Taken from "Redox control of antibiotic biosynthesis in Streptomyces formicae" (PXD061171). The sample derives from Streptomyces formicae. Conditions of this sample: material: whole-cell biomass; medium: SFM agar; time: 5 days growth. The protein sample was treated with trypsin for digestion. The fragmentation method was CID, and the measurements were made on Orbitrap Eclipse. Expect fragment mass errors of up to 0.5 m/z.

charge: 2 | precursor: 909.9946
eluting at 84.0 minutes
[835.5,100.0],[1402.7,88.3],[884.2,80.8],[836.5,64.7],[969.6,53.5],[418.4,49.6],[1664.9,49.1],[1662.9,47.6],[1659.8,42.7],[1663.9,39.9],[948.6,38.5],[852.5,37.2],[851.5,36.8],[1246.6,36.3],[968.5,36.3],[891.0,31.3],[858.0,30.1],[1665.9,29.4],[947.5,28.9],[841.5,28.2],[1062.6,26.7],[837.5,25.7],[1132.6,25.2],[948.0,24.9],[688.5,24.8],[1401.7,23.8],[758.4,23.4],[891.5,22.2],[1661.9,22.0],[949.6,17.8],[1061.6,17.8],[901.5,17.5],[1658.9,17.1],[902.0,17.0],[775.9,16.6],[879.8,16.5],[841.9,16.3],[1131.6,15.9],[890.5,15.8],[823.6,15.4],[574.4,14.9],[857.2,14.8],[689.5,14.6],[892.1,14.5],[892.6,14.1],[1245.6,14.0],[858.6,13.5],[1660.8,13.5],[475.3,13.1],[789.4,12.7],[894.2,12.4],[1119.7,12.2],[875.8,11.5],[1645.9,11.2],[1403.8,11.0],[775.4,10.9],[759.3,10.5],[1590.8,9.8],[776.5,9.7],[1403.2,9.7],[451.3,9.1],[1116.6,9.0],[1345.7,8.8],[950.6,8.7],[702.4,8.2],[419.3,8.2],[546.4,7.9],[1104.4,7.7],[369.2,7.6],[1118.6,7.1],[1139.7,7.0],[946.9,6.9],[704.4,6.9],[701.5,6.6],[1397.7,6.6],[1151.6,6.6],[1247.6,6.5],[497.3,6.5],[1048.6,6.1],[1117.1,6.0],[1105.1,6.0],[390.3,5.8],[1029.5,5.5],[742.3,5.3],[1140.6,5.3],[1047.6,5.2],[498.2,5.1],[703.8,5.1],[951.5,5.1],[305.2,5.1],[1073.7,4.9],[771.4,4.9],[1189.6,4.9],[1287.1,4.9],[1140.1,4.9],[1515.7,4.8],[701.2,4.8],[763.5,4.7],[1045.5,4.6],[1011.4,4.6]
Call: [+304.2071]-LGVNYPLGPGEWGR
Posterior probability: 0.90
PTMs: a TMTpro tag on the N-terminus | Elemental formula: C78[13C]7H128N20[15N]2O22 | Calculated monoisotopic mass: 1817.9749 Da | Share of listed intensity explained: 21% | Backbone bonds with an ion: 8 of 13 | Source protein: 3-hydroxyacyl-CoA dehydrogenase PaaC (KY5_4117, A0A291QCF9) | Location: 451-464 | Organism: Streptomyces formicae | Neutral mass: 1817.975 Da
What each peak is:
y7	758.4
y9	968.5
y10	1131.6
y11	1245.6
y13	1401.7
b2	475.3
b3	574.4
b4	688.5
b5	851.5
b6	948.6
b7	1061.6
b8	1118.6
a1	390.3
a3	546.4
a5	823.6
b1 or y3	418.4
b4 iso1	689.5
y7 iso1	759.3
b6 iso1	949.6